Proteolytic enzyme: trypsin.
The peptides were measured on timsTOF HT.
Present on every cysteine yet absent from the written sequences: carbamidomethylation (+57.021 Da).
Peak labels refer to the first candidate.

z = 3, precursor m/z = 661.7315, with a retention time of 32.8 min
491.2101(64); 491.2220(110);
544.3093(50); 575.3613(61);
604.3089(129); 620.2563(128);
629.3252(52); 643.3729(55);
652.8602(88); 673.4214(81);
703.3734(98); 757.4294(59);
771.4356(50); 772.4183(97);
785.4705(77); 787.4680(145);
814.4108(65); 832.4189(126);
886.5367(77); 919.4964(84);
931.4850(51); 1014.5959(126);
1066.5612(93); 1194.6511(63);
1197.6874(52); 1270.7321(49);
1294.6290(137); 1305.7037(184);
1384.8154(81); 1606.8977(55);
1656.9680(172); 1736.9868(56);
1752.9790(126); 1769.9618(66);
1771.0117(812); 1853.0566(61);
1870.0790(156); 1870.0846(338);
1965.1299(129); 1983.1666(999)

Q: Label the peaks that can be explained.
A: 673.42 = y6; 787.47 = y7; 886.54 = y8; 1014.60 = y10; 1384.82 = y13; 785.47 = y15++; 1656.97 = y16; 1771.01 = y17; 1870.08 = y18; 1853.06 = y18-NH3; 1606.90 = b16-H2O; 1983.17 = precursor

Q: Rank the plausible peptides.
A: LVNSGKLEKGAVNVSQLVK (confident)
Likely interfering peptide: QKFFEVSVNPK/2 at m/z 661.86, with 544.31 = y5; 772.42 = y7; 1066.56 = y9; 1194.65 = y10